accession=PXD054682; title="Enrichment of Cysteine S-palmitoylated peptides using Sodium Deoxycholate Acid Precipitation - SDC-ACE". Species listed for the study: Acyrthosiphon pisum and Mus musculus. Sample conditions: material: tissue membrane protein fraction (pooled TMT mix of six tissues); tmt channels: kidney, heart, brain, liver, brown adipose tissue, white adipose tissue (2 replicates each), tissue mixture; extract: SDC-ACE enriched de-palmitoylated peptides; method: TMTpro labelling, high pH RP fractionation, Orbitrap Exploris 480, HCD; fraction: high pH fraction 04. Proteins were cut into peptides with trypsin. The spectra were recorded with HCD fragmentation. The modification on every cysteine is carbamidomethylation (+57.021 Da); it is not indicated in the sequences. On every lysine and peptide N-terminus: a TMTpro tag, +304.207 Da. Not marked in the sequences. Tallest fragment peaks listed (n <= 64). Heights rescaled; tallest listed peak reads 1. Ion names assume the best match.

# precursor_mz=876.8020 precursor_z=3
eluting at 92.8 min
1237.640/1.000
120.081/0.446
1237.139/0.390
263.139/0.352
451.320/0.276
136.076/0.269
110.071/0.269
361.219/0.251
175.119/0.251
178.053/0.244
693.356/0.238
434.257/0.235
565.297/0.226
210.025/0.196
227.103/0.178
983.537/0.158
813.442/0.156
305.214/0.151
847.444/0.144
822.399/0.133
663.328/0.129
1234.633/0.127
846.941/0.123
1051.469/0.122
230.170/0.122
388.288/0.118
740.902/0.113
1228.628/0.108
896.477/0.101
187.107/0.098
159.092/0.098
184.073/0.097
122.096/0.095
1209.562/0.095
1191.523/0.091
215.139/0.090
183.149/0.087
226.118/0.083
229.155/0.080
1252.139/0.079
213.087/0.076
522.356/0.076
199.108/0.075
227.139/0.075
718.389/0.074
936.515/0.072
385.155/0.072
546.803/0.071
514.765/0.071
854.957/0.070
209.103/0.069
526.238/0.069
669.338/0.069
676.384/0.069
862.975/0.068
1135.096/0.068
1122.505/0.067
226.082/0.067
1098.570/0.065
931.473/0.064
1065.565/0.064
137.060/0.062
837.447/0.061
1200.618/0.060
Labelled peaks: 175.119 (y1), 361.219 (y3), 837.447 (y7), 936.515 (y8), 1065.565 (y9), 983.537 (y16++), 434.257 (b1), 663.328 (b3), 669.338 (b8++), 846.941 (b11++), 896.477 (b12++), 120.081 (Imm-F), 305.214 (whole tag), 847.444 (b11++ iso1)
Top hit: ENDIERFELLEVLTFDSVR (0.90)
Chemical formula: C111[13C]7H187N27[15N]2O38; Theoretical neutral mass: 2627.3767 Da; Intensity explained: 24%; Cleavages seen: 8 of 18; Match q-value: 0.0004; Order taken from the database: N2-D3, I4-E8, L13-D16, S17-V18